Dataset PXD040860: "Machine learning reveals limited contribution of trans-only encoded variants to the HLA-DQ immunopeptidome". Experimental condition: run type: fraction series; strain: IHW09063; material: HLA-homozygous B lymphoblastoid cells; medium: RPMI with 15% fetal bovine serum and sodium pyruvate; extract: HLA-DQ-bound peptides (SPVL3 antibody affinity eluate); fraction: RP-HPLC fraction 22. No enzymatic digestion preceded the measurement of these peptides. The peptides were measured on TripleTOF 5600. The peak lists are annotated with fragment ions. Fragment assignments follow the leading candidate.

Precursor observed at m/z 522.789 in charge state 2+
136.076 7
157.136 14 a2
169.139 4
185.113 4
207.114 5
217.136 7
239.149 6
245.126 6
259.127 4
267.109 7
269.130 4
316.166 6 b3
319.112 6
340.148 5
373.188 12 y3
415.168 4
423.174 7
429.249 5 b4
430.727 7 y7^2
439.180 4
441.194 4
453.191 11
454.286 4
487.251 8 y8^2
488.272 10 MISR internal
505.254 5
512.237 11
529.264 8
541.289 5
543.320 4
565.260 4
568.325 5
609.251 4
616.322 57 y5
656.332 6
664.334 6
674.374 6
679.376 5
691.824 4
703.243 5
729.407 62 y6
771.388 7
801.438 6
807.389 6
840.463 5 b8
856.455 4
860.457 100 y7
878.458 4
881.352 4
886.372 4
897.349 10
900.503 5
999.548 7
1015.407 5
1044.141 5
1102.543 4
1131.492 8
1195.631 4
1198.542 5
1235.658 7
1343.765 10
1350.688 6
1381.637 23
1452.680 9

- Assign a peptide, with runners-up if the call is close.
  AIMISRPAW (99%)

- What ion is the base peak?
  m/z 860.457 corresponds to y7, i.e. the last 7 residues (MISRPAW), charge 1+.

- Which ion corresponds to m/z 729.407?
  Identity of m/z 729.407: y6 - the last 6 residues (ISRPAW), charge 1+.